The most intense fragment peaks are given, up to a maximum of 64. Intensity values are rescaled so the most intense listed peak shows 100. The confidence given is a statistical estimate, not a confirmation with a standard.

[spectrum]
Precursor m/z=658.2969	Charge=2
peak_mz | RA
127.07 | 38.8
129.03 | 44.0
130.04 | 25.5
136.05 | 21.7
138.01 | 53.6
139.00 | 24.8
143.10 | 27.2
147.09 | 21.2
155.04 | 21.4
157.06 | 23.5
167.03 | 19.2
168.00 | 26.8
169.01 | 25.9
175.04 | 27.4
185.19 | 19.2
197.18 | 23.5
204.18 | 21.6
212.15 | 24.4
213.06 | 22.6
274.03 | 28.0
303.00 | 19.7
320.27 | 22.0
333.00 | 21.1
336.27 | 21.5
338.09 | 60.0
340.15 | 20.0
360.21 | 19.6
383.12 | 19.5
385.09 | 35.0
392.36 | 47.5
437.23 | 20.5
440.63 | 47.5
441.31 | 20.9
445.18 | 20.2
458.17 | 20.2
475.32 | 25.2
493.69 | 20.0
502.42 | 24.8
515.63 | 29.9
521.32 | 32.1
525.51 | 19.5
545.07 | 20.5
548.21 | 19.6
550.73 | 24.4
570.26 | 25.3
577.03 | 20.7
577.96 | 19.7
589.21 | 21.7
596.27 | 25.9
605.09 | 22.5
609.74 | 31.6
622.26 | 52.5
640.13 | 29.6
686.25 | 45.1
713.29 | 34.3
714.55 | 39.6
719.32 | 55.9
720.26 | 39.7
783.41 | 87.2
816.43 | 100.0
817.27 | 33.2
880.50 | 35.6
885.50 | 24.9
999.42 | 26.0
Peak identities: 127.07 a2, 155.04 b2, 157.06 y1-18, 175.04 y1, 338.09 b4-98, 385.09 y3, 392.36 y7^2+, 440.63 y8^2+, 589.21 y5, 609.74 p-98^2+, 686.25 y6, 783.41 y7, 880.50 y8
Call: GPNS[Phospho]PPPGM[Oxidation]PLR
Match confidence: almost certain
Elemental formula: C53H87N16O19PS
Calculated monoisotopic mass: 1314.5792 Da
Mass error: +0.1 ppm
Explained intensity: 27%
Bond coverage: 7 of 11
Organism: Mus musculus

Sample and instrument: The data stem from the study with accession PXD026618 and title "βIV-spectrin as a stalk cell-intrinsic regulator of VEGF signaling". The sample comes from Mus musculus. Recorded for this sample: material: endothelial cells; extract: phosphopeptide enrichment, Fe-NTA. Instrument = Orbitrap Fusion Lumos. Expect fragment mass errors of up to 0.5 m/z.